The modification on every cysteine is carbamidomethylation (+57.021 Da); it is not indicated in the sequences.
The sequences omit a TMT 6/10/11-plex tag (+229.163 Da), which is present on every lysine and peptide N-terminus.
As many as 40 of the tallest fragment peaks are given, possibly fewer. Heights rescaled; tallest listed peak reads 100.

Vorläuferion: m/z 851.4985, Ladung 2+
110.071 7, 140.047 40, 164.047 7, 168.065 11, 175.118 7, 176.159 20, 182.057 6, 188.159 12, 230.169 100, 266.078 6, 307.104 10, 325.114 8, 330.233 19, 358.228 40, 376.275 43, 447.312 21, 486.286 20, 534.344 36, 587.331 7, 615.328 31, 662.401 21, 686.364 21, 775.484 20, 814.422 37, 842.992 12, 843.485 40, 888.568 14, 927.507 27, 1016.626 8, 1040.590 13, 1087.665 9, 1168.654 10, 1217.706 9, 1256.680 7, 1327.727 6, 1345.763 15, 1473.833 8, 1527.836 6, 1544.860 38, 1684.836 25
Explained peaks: 230.169 is intact tag; 330.233 is a_1; 358.228 is b_1; 376.275 is y_1; 447.312 is y_2; 486.286 is b_2; 534.344 is y_3; 587.331 is a_3; 615.328 is b_3; 662.401 is y_4; 686.364 is b_4; 775.484 is y_5; 814.422 is b_5; 888.568 is y_6; 927.507 is b_6; 1016.626 is y_7; 1040.590 is b_7; 1087.665 is y_8; 1168.654 is b_8; 1327.727 is y_10-17
Shortlist: {"QQEAQLLQSAK": "very strong, 99%"}
Elemental formula: C68[13C]8H130N18[15N]2O23 | Theoretical neutral mass: 1700.9827 Da | Precursor mass error: -0.1 ppm | Source protein: ATP-dependent (S)-NAD(P)H-hydrate dehydratase (v1g162096, A7RRZ8) | Residues: 58-68 | Species: Nematostella vectensis | Neutral mass: 1700.982 Da | Order not fixed by the main ion series: none

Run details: The specimen is from Nematostella vectensis. Recorded for this sample: material: decellularized mesoglea (extracellular matrix). The digestion used trypsin. Mass spectrometer: Q Exactive.